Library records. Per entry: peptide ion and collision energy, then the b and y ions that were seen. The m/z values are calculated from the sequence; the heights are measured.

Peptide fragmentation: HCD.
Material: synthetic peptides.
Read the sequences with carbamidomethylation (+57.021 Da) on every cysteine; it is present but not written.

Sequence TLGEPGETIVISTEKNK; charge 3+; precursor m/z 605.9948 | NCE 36
147.113;110 = y1,215.139;999 = b2,261.156;330 = y2,272.160;360 = b3,310.174;20 = y5^2,353.690;20 = y6^2
389.251;290 = y3,401.203;110 = b4,459.766;20 = y8^2,498.256;370 = b5,518.293;150 = y4,566.832;20 = y10^2
619.341;270 = y5,631.354;30 = y11^2,659.864;90 = y12^2,684.320;90 = b7,706.373;969 = y6,708.391;929 = y13^2
785.368;90 = b8,819.457;939 = y7,918.525;959 = y8,1031.609;290 = y9,1132.657;340 = y10,1261.700;60 = y11
1318.721;180 = y12,1415.774;60 = y13

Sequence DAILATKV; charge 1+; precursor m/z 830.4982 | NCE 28
187.071;80 = b2,246.181;340 = y2,300.155;999 = b3,347.229;480 = y3,413.239;689 = b4,418.266;480 = y4
484.277;699 = b5,531.350;380 = y5,585.324;400 = b6,644.434;80 = y6,713.419;100 = b7,715.471;100 = y7

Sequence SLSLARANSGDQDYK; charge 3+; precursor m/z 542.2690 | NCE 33
147.113;120 = y1,201.123;260 = b2,288.155;30 = b3,310.176;300 = y2,425.203;30 = y3,553.262;70 = y4
577.265;20 = y10^2,612.784;140 = y11^2,668.289;10 = y5,669.326;140 = y12^2,712.842;999 = y13^2,725.310;20 = y6
769.384;10 = y14^2,812.342;20 = y7,997.422;10 = y9

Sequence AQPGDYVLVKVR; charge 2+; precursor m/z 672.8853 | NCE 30
175.119;30 = y1,200.103;250 = b2,274.187;20 = y2,402.282;50 = y3,438.787;10 = y7^2,496.300;20 = y8^2
501.351;40 = y4,524.811;40 = y9^2,573.338;999 = y10^2,614.435;120 = y5,713.503;70 = y6,876.567;80 = y7
991.594;40 = y8,1048.615;70 = y9,1145.668;599 = y10

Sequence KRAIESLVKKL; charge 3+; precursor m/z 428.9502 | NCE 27
132.102;372 = y1,235.166;81 = b4^2,244.184;174 = y4^2,260.197;697 = y2,285.203;23 = b2,299.687;372 = b5^2
300.726;209 = y5^2,343.203;290 = b6^2,344.242;790 = y6^2,388.292;581 = y3,399.745;500 = b7^2,408.763;105 = y7^2
449.279;128 = b8^2,469.325;198 = b4,487.360;999 = y4,500.824;35 = y9^2,513.327;314 = b9^2,577.374;581 = b10^2
578.874;139 = y10^2,598.367;616 = b5,600.444;256 = y5,685.399;290 = b6,687.476;360 = y6,798.483;279 = b7
816.519;58 = y7,897.552;418 = b8,1025.647;93 = b9

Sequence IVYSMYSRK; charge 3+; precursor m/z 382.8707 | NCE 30
147.113;77 = y1,213.160;115 = b2,277.158;26 = y4^2,342.679;90 = y5^2,386.195;179 = y6^2,390.246;205 = y3
467.726;192 = y7^2,517.260;38 = y8^2,553.309;487 = y4,684.350;448 = y5,771.382;999 = y6,934.445;128 = y7